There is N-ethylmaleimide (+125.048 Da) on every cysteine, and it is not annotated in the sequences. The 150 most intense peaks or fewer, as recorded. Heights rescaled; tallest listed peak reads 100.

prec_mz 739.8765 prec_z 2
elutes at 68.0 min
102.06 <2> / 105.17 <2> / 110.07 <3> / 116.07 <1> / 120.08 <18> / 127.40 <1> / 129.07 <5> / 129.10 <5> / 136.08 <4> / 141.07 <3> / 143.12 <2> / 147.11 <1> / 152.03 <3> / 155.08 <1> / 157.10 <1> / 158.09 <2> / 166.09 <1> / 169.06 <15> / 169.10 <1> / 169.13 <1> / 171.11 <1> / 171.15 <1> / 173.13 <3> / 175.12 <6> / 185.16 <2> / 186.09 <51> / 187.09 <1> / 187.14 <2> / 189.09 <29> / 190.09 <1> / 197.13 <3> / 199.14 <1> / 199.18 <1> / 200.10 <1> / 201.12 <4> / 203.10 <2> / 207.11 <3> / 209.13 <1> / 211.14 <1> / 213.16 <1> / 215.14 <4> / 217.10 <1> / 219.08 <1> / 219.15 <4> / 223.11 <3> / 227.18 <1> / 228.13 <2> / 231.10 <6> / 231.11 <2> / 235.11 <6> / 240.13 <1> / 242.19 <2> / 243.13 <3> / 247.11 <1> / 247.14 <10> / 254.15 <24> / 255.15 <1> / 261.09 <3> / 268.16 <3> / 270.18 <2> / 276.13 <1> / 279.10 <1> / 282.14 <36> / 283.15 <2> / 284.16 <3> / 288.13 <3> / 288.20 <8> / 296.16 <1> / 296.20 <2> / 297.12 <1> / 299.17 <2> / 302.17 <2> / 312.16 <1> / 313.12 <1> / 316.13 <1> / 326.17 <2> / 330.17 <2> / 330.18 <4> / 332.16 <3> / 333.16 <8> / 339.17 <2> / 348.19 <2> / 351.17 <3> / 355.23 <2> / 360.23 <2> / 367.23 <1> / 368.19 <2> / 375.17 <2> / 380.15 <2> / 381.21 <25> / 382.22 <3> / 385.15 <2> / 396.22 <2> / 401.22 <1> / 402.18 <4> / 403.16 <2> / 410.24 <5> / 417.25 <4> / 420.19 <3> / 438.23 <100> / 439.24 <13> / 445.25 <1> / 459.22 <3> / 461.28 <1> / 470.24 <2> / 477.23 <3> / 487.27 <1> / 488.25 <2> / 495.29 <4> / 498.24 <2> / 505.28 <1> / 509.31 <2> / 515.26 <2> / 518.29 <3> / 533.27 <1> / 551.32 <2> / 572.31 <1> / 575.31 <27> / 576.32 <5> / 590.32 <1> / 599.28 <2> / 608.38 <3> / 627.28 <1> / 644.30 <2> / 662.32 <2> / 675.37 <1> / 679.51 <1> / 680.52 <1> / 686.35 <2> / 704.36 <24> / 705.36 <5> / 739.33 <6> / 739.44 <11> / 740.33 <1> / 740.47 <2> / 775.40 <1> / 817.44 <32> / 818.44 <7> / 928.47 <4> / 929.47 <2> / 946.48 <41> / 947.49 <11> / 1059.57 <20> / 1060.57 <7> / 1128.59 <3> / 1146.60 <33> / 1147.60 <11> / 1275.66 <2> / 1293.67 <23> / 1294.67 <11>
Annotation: b(2)+ at 186.09, y(8)+ at 946.48, y(10)+ at 1146.60, y(7)+ at 817.44, y(5)+ at 575.31, y(6)+ at 704.36, y(11)+ at 1293.67, y(9)+ at 1059.57, Imm-F at 120.08, b(2)-NH3+ at 169.06, y(10)+ isotope at 1147.60, y(8)+ isotope at 947.49, y(11)+ isotope at 1294.67, y(2)+ at 288.20, b(3)+ at 333.16, y(7)+ isotope at 818.44, y(9)+ isotope at 1060.57, int. TE at 231.10, y(1)+ at 175.12, int. FS at 235.11, y(6)+ isotope at 705.36, y(5)+ isotope at 576.32, y(8)-H2O+ at 928.47, int. FSL-H2O at 330.18, int. LE-CO at 215.14, b(4)-H2O+ at 402.18, int. SL at 201.12, y(3)+ at 417.25, int. LE at 243.13, y(4)+ at 518.29, b(4)+ at 420.19, int. SL-CO at 173.13, int. FSLE at 477.23, y(10)-H2O+ at 1128.59, int. FS-CO at 207.11, a(2)+ at 158.09, b(5)-H2O+ at 515.26, b(6)-H2O+ at 644.30, b(4)-NH3+ at 403.16, int. TE-CO at 203.10, y(6)-H2O+ at 686.35, int. SLE at 330.17, y(11)-H2O+ at 1275.66, b(6)+ at 662.32, int. FSL at 348.19, y(8)-H2O+ isotope at 929.47, Imm-E at 102.06, b(5)+ at 533.27, b(2)+ isotope at 187.09, b(3)-NH3+ at 316.13, a(5)+ at 505.28, int. QF at 276.13, int. SLE-H2O at 312.16, b(7)+ at 775.40, int. FS-H2O at 217.10
Putative peptide: GQFSLELEGTELR (confident)
Modified residues: none; Mass error: -1.9 ppm; Share of listed intensity explained: 52%; Backbone bonds with an ion: 11 of 12; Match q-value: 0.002; Source protein: Vitellogenin-2 (vit-2, P05690); Position in protein: 856-868; Observed mass: 1477.738 Da; Order taken from the database: G1-Q2

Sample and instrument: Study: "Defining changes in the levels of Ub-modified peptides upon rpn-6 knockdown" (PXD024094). Organism of origin: Caenorhabditis elegans. Study of how proteasome loss changes ubiquitinated peptides in young adult Caenorhabditis elegans. Day-5 adult worms were fed control vector RNAi or rpn-6 RNAi, and diGly-modified peptides were enriched and quantified label-free. Sample conditions: material: whole worms; genotype: wild type; time: day 5 of adulthood; extract: diGly (K-ε-GG) peptide enrichment; treatment: vector RNAi (control). The peptides come from proteins digested with trypsin. Fragment spectra were generated by HCD and measured on Q Exactive HF.